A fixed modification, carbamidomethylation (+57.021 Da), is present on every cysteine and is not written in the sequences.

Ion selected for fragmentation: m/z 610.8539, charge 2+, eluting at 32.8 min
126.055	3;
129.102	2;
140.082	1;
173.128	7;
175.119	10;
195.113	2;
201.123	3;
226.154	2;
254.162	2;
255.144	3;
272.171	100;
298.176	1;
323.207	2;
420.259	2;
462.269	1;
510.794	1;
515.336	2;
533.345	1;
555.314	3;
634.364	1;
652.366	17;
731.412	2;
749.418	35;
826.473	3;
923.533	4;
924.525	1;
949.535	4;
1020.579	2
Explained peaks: 173.128 = a2; 175.119 = y1; 195.113 = internal-PP; 201.123 = b2; 226.154 = internal-PK; 254.162 = y2-H2O; 255.144 = y2-NH3; 272.171 = y2; 298.176 = b3; 323.207 = internal-PPK; 420.259 = internal-PPPK; 462.269 = y8++; 510.794 = y9++; 533.345 = internal-PPPKL; 555.314 = internal-PKLTD; 652.366 = internal-PPKLTD; 826.473 = y7; 923.533 = y8; 949.535 = b9; 1020.579 = y9
Candidate: SLPPPKLTDPR (secure)
Calculated mass: 1219.6925 Da; Bonds covered: 5 of 10; Neutral mass: 1219.693 Da; Residues the ladder does not order: S1-L2, P5-D9

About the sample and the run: The sample is from Homo sapiens. Sample conditions: run type: fraction series; material: kidney cortex biopsy, pooled; fraction: gel slice 23. Enzyme: trypsin. The measurements were made on Q Exactive HF.